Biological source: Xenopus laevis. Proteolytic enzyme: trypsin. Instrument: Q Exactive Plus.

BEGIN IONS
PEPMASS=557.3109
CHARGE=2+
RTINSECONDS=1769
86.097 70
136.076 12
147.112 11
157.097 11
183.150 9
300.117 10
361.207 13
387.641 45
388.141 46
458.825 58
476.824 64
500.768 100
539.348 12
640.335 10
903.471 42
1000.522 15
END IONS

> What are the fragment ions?
147.11 [y1] | 361.21 [y3] | 903.47 [y8] | 1000.52 [y9] | 500.77 [y9++] | 640.34 [b6] | 183.15 [a2] | 300.12 [internal-PSD] | 86.10 [L/I immonium]

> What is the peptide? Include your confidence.
#1 IPSDVQIVDK (confidence 99%)

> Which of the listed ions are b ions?
b6.

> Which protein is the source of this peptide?
MGC86492 protein (XB5768883.L, Q66IN5), residues 591 to 600.